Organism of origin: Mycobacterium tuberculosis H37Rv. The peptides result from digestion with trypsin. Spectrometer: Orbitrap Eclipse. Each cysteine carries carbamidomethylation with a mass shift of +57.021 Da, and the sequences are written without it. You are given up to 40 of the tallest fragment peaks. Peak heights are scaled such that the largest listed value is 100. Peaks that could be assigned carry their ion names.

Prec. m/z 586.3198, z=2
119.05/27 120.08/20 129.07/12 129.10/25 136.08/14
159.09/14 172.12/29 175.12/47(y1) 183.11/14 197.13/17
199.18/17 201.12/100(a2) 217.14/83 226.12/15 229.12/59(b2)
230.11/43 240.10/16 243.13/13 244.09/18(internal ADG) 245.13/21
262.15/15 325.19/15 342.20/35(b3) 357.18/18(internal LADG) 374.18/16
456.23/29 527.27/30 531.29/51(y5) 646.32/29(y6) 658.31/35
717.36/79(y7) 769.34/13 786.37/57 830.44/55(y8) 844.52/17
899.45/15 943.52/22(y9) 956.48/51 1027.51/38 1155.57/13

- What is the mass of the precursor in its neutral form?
  Neutral mass = 2 × (m/z − 1.00728) = 1170.625 Da.

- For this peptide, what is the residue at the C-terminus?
  Residue: arginine (R).

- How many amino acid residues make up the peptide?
  11 residues in total.

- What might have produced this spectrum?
  1. DILLADGALDR (secure, 99%)
Probably mixed in: MLEVEQAGIQMAGHSR, charge 3, m/z 586.29; its peaks: b2 245.13, y2 262.15, b3 374.18, y4 456.23, y5 527.27, y6 658.31, y7 786.37, y8 899.45, y9 956.48, y10 1027.51, y11 1155.57